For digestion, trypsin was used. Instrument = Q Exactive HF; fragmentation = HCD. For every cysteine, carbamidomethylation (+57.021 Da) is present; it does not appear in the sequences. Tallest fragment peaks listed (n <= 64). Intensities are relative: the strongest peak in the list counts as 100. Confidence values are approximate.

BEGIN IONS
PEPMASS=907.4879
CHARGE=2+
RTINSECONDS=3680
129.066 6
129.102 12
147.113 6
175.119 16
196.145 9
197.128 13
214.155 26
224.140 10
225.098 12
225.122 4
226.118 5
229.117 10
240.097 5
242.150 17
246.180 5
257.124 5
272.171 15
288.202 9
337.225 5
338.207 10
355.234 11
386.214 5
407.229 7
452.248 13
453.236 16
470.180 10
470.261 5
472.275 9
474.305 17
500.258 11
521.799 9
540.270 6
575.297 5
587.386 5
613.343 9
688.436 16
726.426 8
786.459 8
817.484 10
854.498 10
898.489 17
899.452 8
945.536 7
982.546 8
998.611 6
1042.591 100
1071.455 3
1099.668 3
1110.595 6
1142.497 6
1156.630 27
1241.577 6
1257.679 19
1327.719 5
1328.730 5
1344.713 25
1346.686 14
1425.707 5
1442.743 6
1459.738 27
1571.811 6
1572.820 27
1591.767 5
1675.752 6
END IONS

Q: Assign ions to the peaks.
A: 175.119 (y1), 214.155 (a2), 224.140 (b2-H2O), 225.122 (b2-NH3), 226.118 (int PQ), 229.117 (int LD), 242.150 (b2), 288.202 (y2), 337.225 (b3-H2O), 338.207 (b3-NH3), 355.234 (b3), 452.248 (b4-H2O), 453.236 (b4-NH3), 470.261 (b4), 474.305 (y4), 521.799 (y9²⁺), 540.270 (b5-NH3), 587.386 (y5), 688.436 (y6), 817.484 (y7), 898.489 (precursor-H2O²⁺), 945.536 (y8), 1042.591 (y9), 1156.630 (y10), 1257.679 (y11), 1344.713 (y12), 1459.738 (y13), 1572.820 (y14)

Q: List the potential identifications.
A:
* QLLDSTNPQETISVLR | high
Probable co-eluting peptide: HSMNPFDEIAVEEAVK, 2+, precursor 908.44. Ions: 147.113 (y1), 225.098 (b2), 246.180 (y2), 470.180 (b4), 1071.455 (b9), 1142.497 (b10), 1346.686 (y12), 1591.767 (y14)